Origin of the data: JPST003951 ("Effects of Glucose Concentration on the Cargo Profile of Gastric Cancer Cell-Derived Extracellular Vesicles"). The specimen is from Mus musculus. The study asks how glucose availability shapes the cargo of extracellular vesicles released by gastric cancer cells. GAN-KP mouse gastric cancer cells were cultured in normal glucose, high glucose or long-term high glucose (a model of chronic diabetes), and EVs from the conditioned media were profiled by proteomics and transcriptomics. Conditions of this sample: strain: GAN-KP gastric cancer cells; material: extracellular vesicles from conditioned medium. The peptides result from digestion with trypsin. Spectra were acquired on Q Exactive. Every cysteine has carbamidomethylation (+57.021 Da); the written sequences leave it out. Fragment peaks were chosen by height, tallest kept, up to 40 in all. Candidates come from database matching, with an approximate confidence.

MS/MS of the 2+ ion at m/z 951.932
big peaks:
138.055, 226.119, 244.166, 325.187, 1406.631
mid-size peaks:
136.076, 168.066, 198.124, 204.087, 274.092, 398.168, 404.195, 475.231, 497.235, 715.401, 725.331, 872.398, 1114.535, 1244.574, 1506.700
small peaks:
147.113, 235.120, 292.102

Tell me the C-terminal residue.
Lysine (K)

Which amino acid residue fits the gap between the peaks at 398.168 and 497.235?
The gap amounts to 99.067; the matching residue is valine (V) at residue mass 99.068.

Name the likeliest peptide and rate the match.
GDPQVYEELFSYACPK [99%]

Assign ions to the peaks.
y1 147.113; y2 244.166; y3 404.195; y4 475.231; y6 725.331; y7 872.398; y9 1114.535; y11 1406.631; b4 398.168; b5 497.235; int PQ-CO 198.124; int PQ 226.119; int PQV 325.187; immonium Y 136.076

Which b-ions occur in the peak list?
b4 and b5.

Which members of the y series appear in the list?
y1, y2, y3, y4, y6, y7, y9 and y11.

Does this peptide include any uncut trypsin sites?
Missed cleavages: none.